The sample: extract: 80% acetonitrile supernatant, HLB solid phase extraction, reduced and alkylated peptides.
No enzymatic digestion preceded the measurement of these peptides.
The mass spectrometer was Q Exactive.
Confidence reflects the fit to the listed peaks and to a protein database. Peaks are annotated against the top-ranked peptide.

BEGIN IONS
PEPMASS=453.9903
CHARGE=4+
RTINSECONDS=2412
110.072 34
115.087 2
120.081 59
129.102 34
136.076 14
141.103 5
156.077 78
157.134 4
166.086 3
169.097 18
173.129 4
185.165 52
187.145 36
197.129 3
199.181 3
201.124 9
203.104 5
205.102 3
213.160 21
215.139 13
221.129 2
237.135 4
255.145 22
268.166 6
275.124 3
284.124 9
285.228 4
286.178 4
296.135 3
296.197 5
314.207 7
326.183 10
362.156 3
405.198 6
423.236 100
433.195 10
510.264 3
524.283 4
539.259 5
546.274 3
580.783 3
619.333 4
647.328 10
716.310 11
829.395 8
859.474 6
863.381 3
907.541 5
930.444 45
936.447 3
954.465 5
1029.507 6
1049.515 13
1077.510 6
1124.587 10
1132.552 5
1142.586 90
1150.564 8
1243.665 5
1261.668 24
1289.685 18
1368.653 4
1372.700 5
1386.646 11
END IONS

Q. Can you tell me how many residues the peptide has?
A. 17 residues long.

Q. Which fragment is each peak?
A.
  156.077 y1 +H
  255.145 y2 +V
  326.183 y3 +A
  423.236 y4 +P
  524.283 y5 +T
  954.465 y9
  546.274 y10 2+ +H
  1386.646 y13 +ASH
  213.160 b2 +LV
  314.207 b3 +T
  859.474 b8
  1142.586 b11 +PAD
  237.135 y2-H2O
  936.447 y9-H2O
  1368.653 y13-H2O
  296.197 b3-H2O
  1124.587 b11-H2O
  1372.700 b13-H2O
  185.165 a2
  141.103 internal PA-CO
  169.097 internal PA
  173.129 internal VT-CO
  187.145 internal TL-CO
  197.129 internal TL-H2O
  201.124 internal VT
  215.139 internal TL
  268.166 internal PAV
  275.124 internal HH
  284.124 internal PAD
  286.178 internal TLA
  296.135 internal ASH
  362.156 internal SHH
  433.195 internal ASHH
  110.072 immonium H
  120.081 immonium F

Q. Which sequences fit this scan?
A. LVTLASHHPADFTPAVH
Estimated confidence: confident, 99%

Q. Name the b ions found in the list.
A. b2, b3, b8 and b11.